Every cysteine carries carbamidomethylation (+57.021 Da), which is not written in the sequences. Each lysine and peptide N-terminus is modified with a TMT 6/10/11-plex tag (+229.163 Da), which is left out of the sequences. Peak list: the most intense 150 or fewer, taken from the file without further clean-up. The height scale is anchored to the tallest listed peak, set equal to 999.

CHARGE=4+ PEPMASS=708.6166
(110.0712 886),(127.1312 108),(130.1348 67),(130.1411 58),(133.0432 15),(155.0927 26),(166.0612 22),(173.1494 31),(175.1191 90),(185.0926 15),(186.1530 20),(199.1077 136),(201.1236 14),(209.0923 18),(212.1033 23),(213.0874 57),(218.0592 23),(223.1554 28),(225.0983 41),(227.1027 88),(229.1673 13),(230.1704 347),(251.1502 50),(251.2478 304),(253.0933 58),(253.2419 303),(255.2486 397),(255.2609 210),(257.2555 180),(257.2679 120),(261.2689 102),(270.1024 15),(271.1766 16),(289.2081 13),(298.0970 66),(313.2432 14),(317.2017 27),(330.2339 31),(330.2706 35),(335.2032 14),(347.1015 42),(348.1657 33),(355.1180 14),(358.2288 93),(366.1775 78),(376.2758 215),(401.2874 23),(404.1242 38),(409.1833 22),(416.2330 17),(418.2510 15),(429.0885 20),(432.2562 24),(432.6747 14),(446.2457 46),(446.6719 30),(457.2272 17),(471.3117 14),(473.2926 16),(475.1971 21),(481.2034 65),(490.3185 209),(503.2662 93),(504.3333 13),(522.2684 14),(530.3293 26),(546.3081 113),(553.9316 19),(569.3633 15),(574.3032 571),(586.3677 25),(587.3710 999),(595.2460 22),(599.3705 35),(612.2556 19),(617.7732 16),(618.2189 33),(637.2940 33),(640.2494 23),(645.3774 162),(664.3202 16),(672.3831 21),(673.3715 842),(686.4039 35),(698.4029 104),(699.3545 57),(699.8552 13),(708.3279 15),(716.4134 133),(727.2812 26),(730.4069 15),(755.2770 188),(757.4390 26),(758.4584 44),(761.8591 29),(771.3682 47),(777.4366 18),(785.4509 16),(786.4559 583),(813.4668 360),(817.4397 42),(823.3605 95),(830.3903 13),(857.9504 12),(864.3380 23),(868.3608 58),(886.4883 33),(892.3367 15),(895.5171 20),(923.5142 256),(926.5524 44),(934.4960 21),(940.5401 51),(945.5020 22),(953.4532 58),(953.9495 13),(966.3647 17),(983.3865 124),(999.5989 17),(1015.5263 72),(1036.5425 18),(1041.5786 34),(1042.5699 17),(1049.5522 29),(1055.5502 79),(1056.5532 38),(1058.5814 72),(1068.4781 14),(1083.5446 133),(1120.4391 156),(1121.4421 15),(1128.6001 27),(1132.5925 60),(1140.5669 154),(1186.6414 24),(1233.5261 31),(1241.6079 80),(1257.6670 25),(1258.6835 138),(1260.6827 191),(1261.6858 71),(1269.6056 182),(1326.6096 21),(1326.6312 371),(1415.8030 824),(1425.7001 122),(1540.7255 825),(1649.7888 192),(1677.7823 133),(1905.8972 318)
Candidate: SEGAVIHCGEGVDHLDLPEPNK, 0.99
Modifications: only the fixed ones
Molecular formula: C116[13C]8H197N31[15N]2O40S
Cleavages seen: 21 of 21
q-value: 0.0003
Organism: Cyprinodon variegatus
Measured neutral mass: 2830.437 Da
Order not shown by the fragments: none
Peak assignments: y1 376.28, y2 490.32, y3 587.37, y4 716.41, y5 813.47, y6 926.55, y7 1041.58, b1 317.20, b2 446.25, b3 503.27, b4 574.30, b5 673.37, b6 786.46, b7 923.51, b8 1083.54, b9 1140.57, b10 1269.61, b11 1326.63, b12 1425.70, b13 1540.73, b14 1677.78, b16 1905.90, b16++ 953.45, y2-NH3 473.29, y3-H2O 569.36, y4-H2O 698.40, b13-H2O++ 761.86, b14-H2O++ 830.39, a1 289.21, a2 418.25, a4 546.31, a5 645.38, a6 758.46, a7 895.52, a8 1055.55, a10 1241.61, a14 1649.79, int. PE-CO 199.11, int. PE-H2O 209.09, int. PN 212.10, int. CG 218.06, int. IH-CO 223.16, int. DH-CO 225.10, int. PE 227.10, int. IH 251.15, int. DH 253.09, int. HC-CO 270.10, int. HC 298.10, int. CGE 347.10, int. HCG 355.12, int. DHL 366.18, int. CGEG 404.12, int. GVDH 409.18, int. DHLD 481.20, immonium H 110.07, immonium C(cam) 133.04, whole tag 230.17, reporter 127.13, reporter 130.13, reporter 130.14, b16++ 13C 953.95, a8 13C 1056.55
Likely also present: QIQSAEELIR, charge 2, m/z 708.41; its peaks: y1 175.12, y3 401.29, b2 471.31, y4 530.33, b3 599.37, b4 686.40, y6 730.41, b5 757.44, y7 817.44, b6 886.49, y8 945.50, b7 1015.53, y9 1058.58

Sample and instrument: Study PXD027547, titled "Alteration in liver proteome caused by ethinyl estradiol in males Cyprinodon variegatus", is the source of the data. Sample origin: Cyprinodon variegatus. The sample: run type: fraction series; material: liver; sex: male; TMT mix: 5 ethinyl estradiol 100 ng/L pools and 5 solvent control (DMSO) pools; time: 7 days exposure. The proteins underwent trypsin digestion. For these measurements the instrument was LTQ Orbitrap Elite.